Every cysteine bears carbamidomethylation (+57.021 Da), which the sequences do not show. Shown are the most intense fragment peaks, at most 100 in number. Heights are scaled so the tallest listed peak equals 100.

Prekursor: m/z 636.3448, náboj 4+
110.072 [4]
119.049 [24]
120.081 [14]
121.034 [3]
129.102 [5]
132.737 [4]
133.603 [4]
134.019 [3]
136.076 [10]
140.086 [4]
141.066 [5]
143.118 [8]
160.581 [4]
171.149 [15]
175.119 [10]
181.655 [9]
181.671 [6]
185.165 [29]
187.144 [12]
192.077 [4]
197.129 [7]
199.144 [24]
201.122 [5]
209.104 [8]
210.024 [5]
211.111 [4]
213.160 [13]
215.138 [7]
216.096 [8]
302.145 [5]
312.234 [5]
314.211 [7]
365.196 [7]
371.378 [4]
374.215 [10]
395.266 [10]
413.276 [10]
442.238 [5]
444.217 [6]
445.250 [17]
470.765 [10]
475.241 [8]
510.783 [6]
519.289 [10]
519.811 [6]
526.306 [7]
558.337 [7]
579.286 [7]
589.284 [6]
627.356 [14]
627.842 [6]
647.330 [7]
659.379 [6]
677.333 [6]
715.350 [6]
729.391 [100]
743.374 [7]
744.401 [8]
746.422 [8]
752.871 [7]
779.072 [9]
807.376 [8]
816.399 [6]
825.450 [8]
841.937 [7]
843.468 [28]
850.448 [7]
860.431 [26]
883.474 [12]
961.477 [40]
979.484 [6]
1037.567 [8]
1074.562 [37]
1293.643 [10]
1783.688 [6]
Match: IVTGGVESALAAHAVEPPPSTLAAQR
Match probability: 0.90
Modified residues: none; Calculated monoisotopic mass: 2541.3551 Da; Intensity explained: 39%; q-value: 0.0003; Organism: Mycobacterium tuberculosis; Measured neutral mass: 2541.350 Da
Interpreted peaks: y7-NH3 729.391, a2 185.165, y8 843.468, y4 445.250, b2 213.160, y1 175.119, y10^2 519.289, y3 374.215, y9^2 470.765, b16-H2O^2 744.401, internal-TGG 216.096, y7 746.422, y8-H2O 825.450, y10 1037.567, b18^2 850.448, y5 558.337, b3 314.211, y7-NH3^2 365.196, y6 659.379, y10-NH3^2 510.783, imm. H 110.072

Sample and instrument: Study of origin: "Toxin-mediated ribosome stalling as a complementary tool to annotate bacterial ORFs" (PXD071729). The sample was sourced from Mycobacterium tuberculosis H37Rv. Proteins were subjected to digestion with trypsin. Instrument | Orbitrap Eclipse.